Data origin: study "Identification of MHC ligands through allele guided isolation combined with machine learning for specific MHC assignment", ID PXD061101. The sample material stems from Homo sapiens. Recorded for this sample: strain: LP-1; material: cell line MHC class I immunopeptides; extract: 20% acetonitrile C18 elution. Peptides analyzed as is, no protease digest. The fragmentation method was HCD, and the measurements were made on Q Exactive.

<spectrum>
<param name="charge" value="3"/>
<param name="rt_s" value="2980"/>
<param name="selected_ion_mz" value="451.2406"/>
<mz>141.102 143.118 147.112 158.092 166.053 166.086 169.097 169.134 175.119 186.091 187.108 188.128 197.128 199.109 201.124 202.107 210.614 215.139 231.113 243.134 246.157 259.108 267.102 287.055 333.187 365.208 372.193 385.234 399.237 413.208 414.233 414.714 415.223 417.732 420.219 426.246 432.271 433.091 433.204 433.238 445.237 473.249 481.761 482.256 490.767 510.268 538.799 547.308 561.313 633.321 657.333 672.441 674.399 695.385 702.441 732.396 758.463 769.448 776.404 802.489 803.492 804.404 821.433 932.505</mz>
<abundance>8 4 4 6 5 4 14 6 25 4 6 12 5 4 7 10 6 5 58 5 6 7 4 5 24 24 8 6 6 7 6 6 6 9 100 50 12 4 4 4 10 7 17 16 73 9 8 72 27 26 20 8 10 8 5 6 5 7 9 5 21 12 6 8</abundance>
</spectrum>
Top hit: (-17.03)-QFLERFKSSAR
Conf.: very strong, 99%
Competing matches: nothing close
PTMs: cyclisation to pyroglutamate on the N-terminus | Monoisotopic mass: 1350.7044 Da | Mass error: -3.3 ppm | Bonds covered: 10 of 10 | Protein match: Signal recognition particle receptor subunit beta (SRPRB, Q9Y5M8) | Protein's organism: Homo sapiens | Residues the ladder does not order: none
Marked peaks: 158.092 -> y1-NH3, 175.119 -> y1, 210.614 -> y4^2+, 215.139 -> internal LE-CO, 231.113 -> a2, 243.134 -> internal LE, 246.157 -> y2, 259.108 -> b2, 333.187 -> y3, 365.208 -> y9^3+, 372.193 -> b3, 399.237 -> internal LER, 414.233 -> y10^3+, 417.732 -> y7-NH3^2+, 420.219 -> y4, 426.246 -> y7^2+, 432.271 -> internal RFK, 445.237 -> p-H2O^3+, 481.761 -> y8-H2O^2+, 482.256 -> y8-NH3^2+, 490.767 -> y8^2+, 510.268 -> b8^2+, 538.799 -> y9-NH3^2+, 547.308 -> y9^2+, 561.313 -> internal ERFK, 657.333 -> b5, 695.385 -> y6, 776.404 -> a6, 804.404 -> b6, 932.505 -> b7